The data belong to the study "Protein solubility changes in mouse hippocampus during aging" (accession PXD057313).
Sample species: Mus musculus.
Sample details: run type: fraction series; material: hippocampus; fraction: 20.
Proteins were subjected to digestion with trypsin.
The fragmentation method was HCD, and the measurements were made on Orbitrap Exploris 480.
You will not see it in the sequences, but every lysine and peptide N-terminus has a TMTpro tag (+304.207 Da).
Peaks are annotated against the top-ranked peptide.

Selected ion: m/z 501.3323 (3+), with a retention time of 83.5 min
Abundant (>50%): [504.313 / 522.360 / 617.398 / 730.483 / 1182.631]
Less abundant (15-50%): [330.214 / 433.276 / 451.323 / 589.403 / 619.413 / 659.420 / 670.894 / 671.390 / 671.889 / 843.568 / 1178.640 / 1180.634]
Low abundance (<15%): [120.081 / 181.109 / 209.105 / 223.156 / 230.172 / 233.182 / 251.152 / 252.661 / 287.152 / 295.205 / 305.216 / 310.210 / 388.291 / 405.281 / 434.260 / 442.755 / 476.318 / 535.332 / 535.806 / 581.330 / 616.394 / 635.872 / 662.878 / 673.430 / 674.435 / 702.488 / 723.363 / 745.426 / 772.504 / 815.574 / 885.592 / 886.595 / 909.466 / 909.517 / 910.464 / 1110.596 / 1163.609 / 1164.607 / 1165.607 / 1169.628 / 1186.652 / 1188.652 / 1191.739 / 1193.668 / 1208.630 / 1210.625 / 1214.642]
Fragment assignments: 451.32 (y1 +K); 522.36 (y2 +A); 659.42 (y3 +H); 330.21 (y3(2+)); 772.50 (y4 +L); 885.59 (y5 +L); 433.28 (b1 +Q); 504.31 (b2 +A); 617.40 (b3 +I); 730.48 (b4 +L); 843.57 (b5 +L); 405.28 (a1); 476.32 (a2); 589.40 (a3); 702.49 (a4); 815.57 (a5); 181.11 (int. HA-CO); 209.11 (int. HA); 223.16 (int. LH-CO); 251.15 (int. LH); 305.22 (whole tag); 886.60 (y5 iso1)
ID: QAILLHAK
Assignment confidence: firm, 99%
Modifications: only the fixed ones
Theoretical neutral mass: 1500.9637 Da
Precursor error: +7.5 ppm
Explained intensity: 59%
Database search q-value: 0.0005
From protein: Dephospho-CoA kinase domain-containing protein (Dcakd, Q8BHC4)
Location: 188-195
Neutral mass: 1500.975 Da